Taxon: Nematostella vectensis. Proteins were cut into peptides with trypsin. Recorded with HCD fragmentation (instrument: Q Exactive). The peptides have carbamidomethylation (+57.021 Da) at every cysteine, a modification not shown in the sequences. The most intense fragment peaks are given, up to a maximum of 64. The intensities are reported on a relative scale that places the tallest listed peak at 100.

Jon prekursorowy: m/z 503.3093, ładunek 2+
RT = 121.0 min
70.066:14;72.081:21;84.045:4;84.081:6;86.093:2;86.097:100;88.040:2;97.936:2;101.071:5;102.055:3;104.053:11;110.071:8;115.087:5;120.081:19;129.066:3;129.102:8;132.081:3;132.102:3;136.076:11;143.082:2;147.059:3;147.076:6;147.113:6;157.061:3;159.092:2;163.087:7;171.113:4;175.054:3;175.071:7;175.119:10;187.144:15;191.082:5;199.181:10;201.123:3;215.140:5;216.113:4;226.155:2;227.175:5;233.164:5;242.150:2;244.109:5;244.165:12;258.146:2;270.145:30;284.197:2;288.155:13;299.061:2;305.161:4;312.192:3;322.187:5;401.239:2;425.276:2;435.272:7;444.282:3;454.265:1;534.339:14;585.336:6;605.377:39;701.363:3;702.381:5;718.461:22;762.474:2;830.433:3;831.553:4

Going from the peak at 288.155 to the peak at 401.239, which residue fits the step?
They sit 113.084 apart, and that matches leucine or isoleucine (L/I) (residue mass 113.084).

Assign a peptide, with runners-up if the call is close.
SSLLAVLFR
Match probability: 0.99
Competing matches: none in contention

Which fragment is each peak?
72.081 -> Imm-V; 86.097 -> Imm-L/I; 120.081 -> Imm-F; 147.076 -> a2; 157.061 -> b2-H2O; 171.113 -> int AV; 175.071 -> b2; 175.119 -> y1; 199.181 -> int LL-CO; 201.123 -> int SL; 227.175 -> int LL; 270.145 -> b3-H2O; 284.197 -> int LAV; 288.155 -> b3; 305.161 -> y2-NH3; 322.187 -> y2; 401.239 -> b4; 435.272 -> y3; 454.265 -> b5-H2O; 534.339 -> y4; 605.377 -> y5; 718.461 -> y6; 831.553 -> y7

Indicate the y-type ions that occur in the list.
y1, y2, y3, y4, y5, y6 and y7.

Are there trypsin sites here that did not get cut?
None.

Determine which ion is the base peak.
m/z 86.097: Imm-L/I, the immonium ion of leucine or isoleucine.

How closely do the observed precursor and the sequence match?
Calc. m/z 503.3082, error +2.2 ppm.